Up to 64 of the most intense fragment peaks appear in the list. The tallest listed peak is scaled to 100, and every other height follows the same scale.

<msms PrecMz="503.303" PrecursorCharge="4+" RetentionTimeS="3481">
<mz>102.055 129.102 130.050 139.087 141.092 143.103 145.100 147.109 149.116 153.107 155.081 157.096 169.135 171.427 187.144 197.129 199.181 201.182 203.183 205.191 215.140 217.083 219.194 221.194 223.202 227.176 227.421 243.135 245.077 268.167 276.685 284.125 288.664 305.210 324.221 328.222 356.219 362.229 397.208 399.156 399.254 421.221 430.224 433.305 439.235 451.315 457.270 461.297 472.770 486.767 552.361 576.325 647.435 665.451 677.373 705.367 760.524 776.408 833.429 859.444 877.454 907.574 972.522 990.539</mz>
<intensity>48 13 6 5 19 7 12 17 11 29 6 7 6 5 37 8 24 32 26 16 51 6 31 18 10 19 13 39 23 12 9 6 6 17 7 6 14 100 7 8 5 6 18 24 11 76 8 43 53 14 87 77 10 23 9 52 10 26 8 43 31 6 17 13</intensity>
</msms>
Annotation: 451.315 y1, 552.361 y2, 276.685 y2++, 665.451 y3, 907.574 y5, 362.229 b1, 461.297 b2, 576.325 b3, 705.367 b4, 776.408 b5, 877.454 b6, 990.539 b7, 268.167 y2-NH3++, 647.435 y3-H2O, 324.221 y3-H2O++, 760.524 y4-H2O, 859.444 b6-H2O, 972.522 b7-H2O, 433.305 a2, 677.373 a4, 187.144 int(TI-CO), 197.129 int(TI-H2O), 199.181 int(II-CO), 215.140 int(TI), 217.083 int(DE-CO), 227.176 int(II), 243.135 int(IE), 245.077 int(DE), 328.222 int(TII), 356.219 int(IIE), 399.254 int(ATII), 102.055 imm E, 305.210 intact tag
Best candidate: (itraq8)-GVDEATIIEILTK(itraq8) - 0.99
Chemical formula: C76[13C]14H156N20[15N]2O28
Calculated monoisotopic mass: 2009.1870 Da
Explained intensity: 69%
Backbone bonds with an ion: 11 of 12
Observed mass: 2009.183 Da
Residues whose order the peaks leave open: E9-I10

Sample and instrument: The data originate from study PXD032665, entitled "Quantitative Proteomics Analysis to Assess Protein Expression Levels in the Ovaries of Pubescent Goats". The biological source of the sample is Capra hircus. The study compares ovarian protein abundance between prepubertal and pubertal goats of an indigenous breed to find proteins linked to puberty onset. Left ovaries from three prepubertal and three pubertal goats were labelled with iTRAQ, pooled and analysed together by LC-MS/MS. Sample conditions: strain: Anhui white goat; material: ovary; itraq mix: prepubertal and pubertal ovaries. Enzyme used for proteolysis: trypsin. These spectra were measured on Q Exactive HF.